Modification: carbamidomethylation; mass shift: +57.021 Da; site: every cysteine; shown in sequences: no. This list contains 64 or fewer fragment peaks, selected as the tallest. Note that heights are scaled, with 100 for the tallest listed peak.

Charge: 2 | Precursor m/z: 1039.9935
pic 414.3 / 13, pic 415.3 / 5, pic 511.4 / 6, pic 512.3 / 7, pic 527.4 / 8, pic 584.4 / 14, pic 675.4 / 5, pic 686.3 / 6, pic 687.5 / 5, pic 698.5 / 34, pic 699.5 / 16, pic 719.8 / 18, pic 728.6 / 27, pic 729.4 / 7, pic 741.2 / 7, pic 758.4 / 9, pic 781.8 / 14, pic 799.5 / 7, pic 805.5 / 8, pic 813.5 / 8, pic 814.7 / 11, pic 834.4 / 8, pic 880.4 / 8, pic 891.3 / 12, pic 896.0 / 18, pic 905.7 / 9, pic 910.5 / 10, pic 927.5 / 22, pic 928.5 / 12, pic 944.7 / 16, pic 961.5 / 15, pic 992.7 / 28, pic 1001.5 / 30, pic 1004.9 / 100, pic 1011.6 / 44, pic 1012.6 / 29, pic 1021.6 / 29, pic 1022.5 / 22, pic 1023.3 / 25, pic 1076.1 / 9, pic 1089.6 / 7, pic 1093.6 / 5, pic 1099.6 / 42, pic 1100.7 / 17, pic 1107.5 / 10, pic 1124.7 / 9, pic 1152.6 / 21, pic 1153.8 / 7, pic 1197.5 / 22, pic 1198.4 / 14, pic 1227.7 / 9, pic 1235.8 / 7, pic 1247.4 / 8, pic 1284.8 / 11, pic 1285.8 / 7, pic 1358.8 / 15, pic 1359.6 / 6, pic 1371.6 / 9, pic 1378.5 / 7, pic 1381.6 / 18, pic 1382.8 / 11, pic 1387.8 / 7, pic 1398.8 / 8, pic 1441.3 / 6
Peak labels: 1099.6 y11; 698.5 y7; 728.6 y15++; 927.5 y9; 1152.6 b11; 1381.6 b13; 896.0 y18++; 1100.7 y11 iso1; 699.5 y7 iso1; 584.4 y6; 414.3 y4; 928.5 y9 iso1; 1382.8 b13 iso1; 814.7 y17++; 1284.8 y13; 910.5 y9-NH3 or b18++; 1227.7 y12; 527.4 y5; 805.5 y17-H2O++; 813.5 y8; 834.4 b8-H2O; 1398.8 y14; 1153.8 b11 iso1; 1285.8 y13 iso1; 415.3 y4 iso1
Peptide matches:
* [Formyl]-FLYGDGNGKGDNDNGLGPLK, 85%
Calculated monoisotopic mass: 2077.9705 Da; Precursor mass error: +0.9 ppm; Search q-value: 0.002; From protein: SWI/SNF complex subunit SWI3 (SWI3, P32591); Neutral mass: 2077.972 Da; Order taken from the database: F1-L2, G4-D5, G10-D11, G17-K20

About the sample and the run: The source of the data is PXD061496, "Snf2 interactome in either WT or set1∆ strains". Species of origin: Saccharomyces cerevisiae. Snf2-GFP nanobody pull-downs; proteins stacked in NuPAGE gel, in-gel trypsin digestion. Sample details: material: Snf2-GFP affinity purification; extract: GFP nanobody pull-down, in-gel trypsin digest. Cleavage enzyme: trypsin. MS used: Orbitrap Fusion. MS2 resolution: low (0.5 m/z tolerance).